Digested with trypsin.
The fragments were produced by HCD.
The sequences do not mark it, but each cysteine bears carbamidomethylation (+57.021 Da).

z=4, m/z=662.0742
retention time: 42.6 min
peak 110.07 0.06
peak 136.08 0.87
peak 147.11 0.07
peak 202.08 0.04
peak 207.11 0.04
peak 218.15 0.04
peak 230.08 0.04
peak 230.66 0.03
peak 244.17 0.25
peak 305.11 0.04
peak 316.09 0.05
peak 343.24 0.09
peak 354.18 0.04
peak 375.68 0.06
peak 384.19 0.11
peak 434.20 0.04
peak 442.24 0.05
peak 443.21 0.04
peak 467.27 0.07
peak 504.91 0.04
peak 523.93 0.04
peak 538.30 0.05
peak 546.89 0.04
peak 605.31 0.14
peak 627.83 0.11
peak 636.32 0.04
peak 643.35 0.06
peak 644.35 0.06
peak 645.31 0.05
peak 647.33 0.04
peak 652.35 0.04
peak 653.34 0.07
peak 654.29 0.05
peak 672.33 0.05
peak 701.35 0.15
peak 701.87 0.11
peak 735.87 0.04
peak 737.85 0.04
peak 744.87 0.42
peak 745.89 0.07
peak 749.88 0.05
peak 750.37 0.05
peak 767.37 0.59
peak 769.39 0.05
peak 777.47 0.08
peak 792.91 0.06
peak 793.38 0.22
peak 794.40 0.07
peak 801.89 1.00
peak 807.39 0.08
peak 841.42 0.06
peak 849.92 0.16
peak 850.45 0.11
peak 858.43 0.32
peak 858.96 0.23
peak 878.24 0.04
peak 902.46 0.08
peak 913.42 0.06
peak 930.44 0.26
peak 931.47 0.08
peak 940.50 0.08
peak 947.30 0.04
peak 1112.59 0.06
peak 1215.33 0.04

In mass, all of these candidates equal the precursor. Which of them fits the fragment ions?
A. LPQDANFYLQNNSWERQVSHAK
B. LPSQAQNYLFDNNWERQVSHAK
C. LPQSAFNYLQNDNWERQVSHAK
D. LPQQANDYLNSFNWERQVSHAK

Option: D; peptide: LPQQANDYLNSFNWERQVSHAK. How many b and y ions match? 3 for A, 5 for B, 5 for C and 13 for D.

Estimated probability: 0.99
Peak identities: y1 +K (147.11) | y2 +A (218.15) | y4 +SH (442.24) | y10^2+ (627.83) | y11^2+ +F (701.35) | y12^2+ +S (744.87) | y13^2+ +N (801.89) | y14^2+ +L (858.43) | b4 (467.27) | b5 +A (538.30) | b6 +N (652.35) | b7 +D (767.37) | b8 +Y (930.44) | y12-H2O^2+ (735.87) | y13-NH3^2+ (793.38) | y14-NH3^2+ (849.92) | y15-NH3^2+ (931.47) | b8-NH3 (913.42) | int NS (202.08) | int ND (230.08) | int PQQ (354.18) | Imm-H (110.07) | Imm-Y (136.08)